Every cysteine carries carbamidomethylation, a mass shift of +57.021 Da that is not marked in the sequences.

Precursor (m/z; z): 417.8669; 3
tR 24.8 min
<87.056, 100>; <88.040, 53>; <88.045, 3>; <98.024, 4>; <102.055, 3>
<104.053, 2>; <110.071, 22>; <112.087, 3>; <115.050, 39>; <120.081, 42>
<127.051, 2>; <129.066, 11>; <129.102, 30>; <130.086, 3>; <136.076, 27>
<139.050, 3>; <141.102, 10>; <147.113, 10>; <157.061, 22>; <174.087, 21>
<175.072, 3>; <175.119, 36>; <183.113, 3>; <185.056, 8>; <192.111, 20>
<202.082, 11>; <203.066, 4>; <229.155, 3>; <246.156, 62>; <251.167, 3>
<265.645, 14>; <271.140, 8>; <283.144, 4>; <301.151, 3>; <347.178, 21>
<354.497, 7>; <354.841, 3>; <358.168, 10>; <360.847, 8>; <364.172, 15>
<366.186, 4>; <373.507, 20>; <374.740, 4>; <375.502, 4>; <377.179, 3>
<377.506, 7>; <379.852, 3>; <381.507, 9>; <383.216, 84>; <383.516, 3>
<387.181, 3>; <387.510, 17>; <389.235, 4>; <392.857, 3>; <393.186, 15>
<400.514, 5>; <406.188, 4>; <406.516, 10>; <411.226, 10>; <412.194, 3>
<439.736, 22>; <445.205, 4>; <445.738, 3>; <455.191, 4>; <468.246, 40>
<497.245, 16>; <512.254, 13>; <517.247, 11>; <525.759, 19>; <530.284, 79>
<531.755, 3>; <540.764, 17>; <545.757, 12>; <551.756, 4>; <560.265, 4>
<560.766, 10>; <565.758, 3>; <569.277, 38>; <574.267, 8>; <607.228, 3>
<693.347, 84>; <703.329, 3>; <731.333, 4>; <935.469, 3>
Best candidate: NSDK[GG]YFHAR
ID confidence: 99%
Modifications: a diglycine remnant of ubiquitin on K4; Chemical formula: C54H78N18O17; Calculated monoisotopic mass: 1250.5792 Da; Precursor error: -0.3 ppm; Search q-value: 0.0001; Observed mass: 1250.579 Da
Fragment matches: 87.056 -> a1, 88.040 -> immonium D, 110.071 -> immonium H, 112.087 -> immonium R-NH3, 120.081 -> immonium F, 136.076 -> immonium Y, 174.087 -> a2, 175.072 -> internal-SD-CO, 175.119 -> y1, 185.056 -> b2-NH3, 192.111 -> y3²⁺, 202.082 -> b2, 203.066 -> internal-SD, 246.156 -> y2, 265.645 -> y4²⁺, 347.178 -> y5²⁺, 366.186 -> y3-NH3, 379.852 -> y8³⁺, 383.216 -> y3, 412.194 -> prec-NH3³⁺, 445.205 -> internal-SDK[GG], 468.246 -> y6²⁺, 517.247 -> y7-NH3²⁺, 525.759 -> y7²⁺, 530.284 -> y4, 560.265 -> y8-H2O²⁺, 560.766 -> y8-NH3²⁺, 569.277 -> y8²⁺, 693.347 -> y5

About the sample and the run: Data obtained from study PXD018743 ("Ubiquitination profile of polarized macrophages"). The analysed material came from Mus musculus. Sample conditions: material: macrophages; treatment: lipopolysaccharide; extract: K-ε-GG ubiquitin remnant peptide enrichment. Cleavage enzyme: trypsin. Peptides were fragmented with HCD and the spectra were recorded on Q Exactive.